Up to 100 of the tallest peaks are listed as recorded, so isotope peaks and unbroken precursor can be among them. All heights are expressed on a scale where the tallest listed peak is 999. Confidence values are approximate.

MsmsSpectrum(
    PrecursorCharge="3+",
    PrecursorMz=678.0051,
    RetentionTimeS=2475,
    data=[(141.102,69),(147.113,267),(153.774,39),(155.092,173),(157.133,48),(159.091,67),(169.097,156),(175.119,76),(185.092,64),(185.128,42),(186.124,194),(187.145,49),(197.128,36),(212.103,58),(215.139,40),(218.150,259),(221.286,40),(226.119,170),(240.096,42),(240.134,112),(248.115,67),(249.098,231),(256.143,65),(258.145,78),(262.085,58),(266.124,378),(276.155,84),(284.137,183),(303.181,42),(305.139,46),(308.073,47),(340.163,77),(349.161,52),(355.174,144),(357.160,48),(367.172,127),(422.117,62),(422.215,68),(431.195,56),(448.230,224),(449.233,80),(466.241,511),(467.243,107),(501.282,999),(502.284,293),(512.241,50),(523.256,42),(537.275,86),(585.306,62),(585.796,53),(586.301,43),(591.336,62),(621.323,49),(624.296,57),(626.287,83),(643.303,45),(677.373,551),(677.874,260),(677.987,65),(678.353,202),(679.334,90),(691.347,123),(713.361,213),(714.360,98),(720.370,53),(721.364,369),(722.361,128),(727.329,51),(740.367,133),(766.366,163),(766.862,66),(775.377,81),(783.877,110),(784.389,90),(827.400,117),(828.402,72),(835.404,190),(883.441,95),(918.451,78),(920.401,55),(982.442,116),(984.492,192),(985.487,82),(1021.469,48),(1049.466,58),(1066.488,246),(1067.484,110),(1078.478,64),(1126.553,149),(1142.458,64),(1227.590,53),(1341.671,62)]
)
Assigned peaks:
* 147.11 = y(1)+
* 218.15 = y(2)+
* 501.28 = y(4)+
* 713.36 = y(6)+
* 827.40 = y(7)+
* 1126.55 = y(10)+
* 1227.59 = y(11)+
* 1341.67 = y(12)+
* 783.88 = y(14)++
* 266.12 = b(2)+
* 367.17 = b(3)+
* 466.24 = b(4)+
* 691.35 = b(6)+
* 766.37 = b(14)++
* 775.38 = y(14)-NH3++
* 248.12 = b(2)-H2O+
* 249.10 = b(2)-NH3+
* 349.16 = b(3)-H2O+
* 448.23 = b(4)-H2O+
* 197.13 = int. VP
* 212.10 = int. NP
* 226.12 = int. PQ
* 256.14 = int. PW-CO
* 284.14 = int. PW
* 340.16 = int. PQN
* 355.17 = int. PWA
* 512.24 = int. K[Carbamidomethyl]NPD
* 159.09 = imm W
* 449.23 = b(4)-H2O+ 13C
* 467.24 = b(4)+ 13C
* 502.28 = y(4)+ 13C
* 714.36 = y(6)+ 13C
* 766.86 = b(14)++ 13C
* 828.40 = y(7)+ 13C
Leading candidate: HQTVPQNTGGK[Carbamidomethyl]NPDPWAK (prob. 0.70)
Measured neutral mass: 2030.993 Da

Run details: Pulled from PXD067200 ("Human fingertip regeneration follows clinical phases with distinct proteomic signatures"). Biological source: Homo sapiens. Human fingertip amputations were treated with a silicone finger cap with a reservoir from which wound fluid was collected at regular intervals during regeneration. Wound fluid proteomes were profiled by gel-based LC-MS/MS to characterize four clinically defined regeneration phases (coagulation, hypergranulation, proliferation, epithelialization). Each wound fluid sample was separated on a gel and cut into several regions that were measured separately. Experimental condition: material: wound fluid; clinical group: fingertip amputation wound; treatment: silicone finger cap. Peptides were generated by digestion with trypsin. What were the spectra measured on? Q Exactive HF.